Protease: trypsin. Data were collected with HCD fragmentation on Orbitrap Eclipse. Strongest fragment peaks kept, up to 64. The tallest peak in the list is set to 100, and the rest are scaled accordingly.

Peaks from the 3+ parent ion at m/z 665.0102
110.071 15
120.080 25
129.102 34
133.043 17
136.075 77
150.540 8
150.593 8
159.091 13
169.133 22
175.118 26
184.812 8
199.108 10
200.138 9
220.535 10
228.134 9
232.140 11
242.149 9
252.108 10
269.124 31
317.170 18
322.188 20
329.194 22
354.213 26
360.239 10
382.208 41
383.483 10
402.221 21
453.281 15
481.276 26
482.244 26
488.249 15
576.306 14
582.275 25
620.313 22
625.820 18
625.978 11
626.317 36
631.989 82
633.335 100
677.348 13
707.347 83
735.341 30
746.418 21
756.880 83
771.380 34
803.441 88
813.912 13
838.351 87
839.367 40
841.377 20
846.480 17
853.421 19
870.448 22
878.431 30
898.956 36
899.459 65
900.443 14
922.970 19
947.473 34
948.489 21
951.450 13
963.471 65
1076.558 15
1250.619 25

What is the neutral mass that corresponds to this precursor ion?
Applying (m/z − 1.00728) × 3 yields 1992.009 Da.

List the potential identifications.
VPGNIVYSSLC(cam)GLGSEKGR (confident)

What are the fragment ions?
175.118 = y1 +R, 232.140 = y2 +G, 360.239 = y3 +K, 576.306 = y5 +SE, 633.335 = y6 +G, 317.170 = y6(2+), 746.418 = y7 +L, 803.441 = y8 +G, 402.221 = y8(2+), 963.471 = y9 +C(cam), 482.244 = y9(2+), 1076.558 = y10 +L, 1250.619 = y12 +SS, 625.820 = y12(2+), 707.347 = y13(2+) +Y, 756.880 = y14(2+) +V, 870.448 = y16(2+) +NI, 898.956 = y17(2+) +G, 947.473 = y18(2+) +P, 631.989 = y18(3+), 481.276 = b5, 899.459 = b9-H2O, 900.443 = b9-NH3, 169.133 = a2, 453.281 = a5, 200.138 = int NI-CO, 228.134 = int NI, 269.124 = int PGN, 382.208 = int PGNI, 133.043 = imm(C(cam)), 136.075 = imm(Y)